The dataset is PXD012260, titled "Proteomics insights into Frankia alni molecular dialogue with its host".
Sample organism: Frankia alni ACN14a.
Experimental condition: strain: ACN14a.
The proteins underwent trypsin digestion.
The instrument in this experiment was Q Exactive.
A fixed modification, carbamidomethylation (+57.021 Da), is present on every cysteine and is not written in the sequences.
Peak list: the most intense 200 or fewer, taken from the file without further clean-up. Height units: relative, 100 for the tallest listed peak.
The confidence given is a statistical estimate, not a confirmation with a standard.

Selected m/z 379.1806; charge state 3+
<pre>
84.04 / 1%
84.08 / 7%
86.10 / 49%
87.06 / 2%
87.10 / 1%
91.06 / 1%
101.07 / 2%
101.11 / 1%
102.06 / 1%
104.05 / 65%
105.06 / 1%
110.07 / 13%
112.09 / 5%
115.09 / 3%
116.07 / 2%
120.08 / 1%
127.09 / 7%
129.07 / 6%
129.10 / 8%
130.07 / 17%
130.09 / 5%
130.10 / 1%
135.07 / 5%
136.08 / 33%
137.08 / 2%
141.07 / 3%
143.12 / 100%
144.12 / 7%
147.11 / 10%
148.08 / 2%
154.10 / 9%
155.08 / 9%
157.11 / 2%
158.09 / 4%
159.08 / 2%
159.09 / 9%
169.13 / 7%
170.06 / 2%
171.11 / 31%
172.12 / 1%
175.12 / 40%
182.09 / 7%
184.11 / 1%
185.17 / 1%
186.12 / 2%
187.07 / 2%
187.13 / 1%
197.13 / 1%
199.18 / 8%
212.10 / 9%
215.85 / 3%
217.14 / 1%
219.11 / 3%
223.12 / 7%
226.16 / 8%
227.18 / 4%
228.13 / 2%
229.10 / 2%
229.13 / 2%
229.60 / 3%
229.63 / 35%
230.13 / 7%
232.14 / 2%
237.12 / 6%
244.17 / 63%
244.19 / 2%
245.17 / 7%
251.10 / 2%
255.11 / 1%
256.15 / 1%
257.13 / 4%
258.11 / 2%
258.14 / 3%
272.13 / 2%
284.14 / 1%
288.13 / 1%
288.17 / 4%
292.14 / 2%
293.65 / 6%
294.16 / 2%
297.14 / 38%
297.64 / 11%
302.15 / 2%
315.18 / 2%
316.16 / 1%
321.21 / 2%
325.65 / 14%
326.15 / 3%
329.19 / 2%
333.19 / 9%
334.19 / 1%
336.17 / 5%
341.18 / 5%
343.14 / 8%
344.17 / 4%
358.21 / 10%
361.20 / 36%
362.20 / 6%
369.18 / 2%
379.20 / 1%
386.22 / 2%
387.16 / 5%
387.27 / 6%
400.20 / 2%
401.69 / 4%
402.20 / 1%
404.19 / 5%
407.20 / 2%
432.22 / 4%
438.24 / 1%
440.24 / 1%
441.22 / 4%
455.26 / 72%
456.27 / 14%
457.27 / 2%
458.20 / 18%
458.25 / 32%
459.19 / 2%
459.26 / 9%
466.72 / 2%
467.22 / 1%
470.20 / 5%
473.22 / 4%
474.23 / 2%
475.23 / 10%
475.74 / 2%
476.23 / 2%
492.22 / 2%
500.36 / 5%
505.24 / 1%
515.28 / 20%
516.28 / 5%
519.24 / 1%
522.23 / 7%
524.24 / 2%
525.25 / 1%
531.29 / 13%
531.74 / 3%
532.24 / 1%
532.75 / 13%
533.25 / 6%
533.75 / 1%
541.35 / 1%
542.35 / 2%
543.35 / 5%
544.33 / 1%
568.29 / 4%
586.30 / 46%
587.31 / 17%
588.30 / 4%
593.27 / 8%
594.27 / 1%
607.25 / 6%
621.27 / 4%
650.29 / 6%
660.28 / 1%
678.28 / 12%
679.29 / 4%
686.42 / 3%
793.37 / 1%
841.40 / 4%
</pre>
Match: ADRDYGPWR (confident, 99%)
Molecular formula: C50H70N16O15 | Monoisotopic mass: 1134.5207 Da | Mass error: -0.6 ppm | Protein's organism: Frankia alni | Precursor neutral mass: 1134.520 Da
Fragment matches: Imm-R-NH3 = 112.09, Imm-Y = 136.08, Imm-Y iso1 = 137.08, y1-H2O = 157.11, y1-NH3 = 158.09, a2 = 159.08, Imm-W = 159.09, y1 = 175.12, b2 = 187.07, b4^2+ = 229.60, y3^2+ = 229.63, y3^2+ iso1 = 230.13, y4^2+ = 258.14, a3 = 315.18, y2-NH3 = 344.17, y2 = 361.20, y2 iso1 = 362.20, internal DRD = 387.16, y3-NH3 = 441.22, b4 = 458.20, y3 = 458.25, y7-NH3^2+ = 466.72, y7-NH3^2+ iso1 = 467.22, y7^2+ = 475.23, y7^2+ iso1 = 475.74, internal RDYG = 492.22, y8-NH3^2+ = 524.24, y8^2+ = 532.75, y8^2+ iso1 = 533.25, y8^2+ iso2 = 533.75, b6 = 678.28, b6 iso1 = 679.29, y6 = 793.37
Further peaks fit a co-eluting peptide: AGEIIVR (2+, m/z 379.23): b2 = 129.07, b3 = 258.11, y3 = 387.27, y4 = 500.36, y6 = 686.42